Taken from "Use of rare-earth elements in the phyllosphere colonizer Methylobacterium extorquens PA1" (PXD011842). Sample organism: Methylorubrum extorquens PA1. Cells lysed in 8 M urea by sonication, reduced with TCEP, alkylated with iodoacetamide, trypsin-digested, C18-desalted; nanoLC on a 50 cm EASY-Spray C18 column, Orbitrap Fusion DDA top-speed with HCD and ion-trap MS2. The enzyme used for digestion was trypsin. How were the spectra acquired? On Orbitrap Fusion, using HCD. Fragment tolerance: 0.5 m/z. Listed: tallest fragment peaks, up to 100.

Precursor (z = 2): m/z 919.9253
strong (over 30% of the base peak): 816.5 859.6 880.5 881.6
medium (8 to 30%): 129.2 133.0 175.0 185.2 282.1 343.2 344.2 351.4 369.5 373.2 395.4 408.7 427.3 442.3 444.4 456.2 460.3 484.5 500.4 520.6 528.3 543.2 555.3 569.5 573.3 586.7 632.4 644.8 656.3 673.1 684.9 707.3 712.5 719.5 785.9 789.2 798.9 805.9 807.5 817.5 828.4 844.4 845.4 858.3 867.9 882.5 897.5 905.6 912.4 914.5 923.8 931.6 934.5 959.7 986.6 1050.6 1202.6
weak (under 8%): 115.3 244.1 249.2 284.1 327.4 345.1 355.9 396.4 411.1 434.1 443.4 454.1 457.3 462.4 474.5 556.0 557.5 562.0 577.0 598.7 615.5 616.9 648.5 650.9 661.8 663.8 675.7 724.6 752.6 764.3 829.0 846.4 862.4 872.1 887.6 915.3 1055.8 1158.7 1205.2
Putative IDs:
#1 LVC[+57.0215]SITDGIPAQDM[+15.9949]M[+15.9949]R - 98%
Elemental formula: C74H127N21O27S3
Theoretical neutral mass: 1837.8372 Da
Precursor mass error: -0.6 ppm
Share of listed intensity explained: 27%
Bonds covered: 6 of 15
Protein: Succinate--CoA ligase [ADP-forming] subunit alpha (mtkB, A0A1S1P988)
Neutral mass: 1837.836 Da
Order taken from the database: L1-C3, T6-D7, G8-I9, P10-A11, Q12-R16
Interpreted peaks: 880.5: y7, 881.6: y7 iso1, 373.2: b3, 555.3: b5-H2O, 1050.6: y9, 959.7: b9, 573.3: b5, 931.6: a9, 442.3: b4-H2O, 460.3: b4, 712.5: y5, 828.4: b8-H2O, 862.4: y7-H2O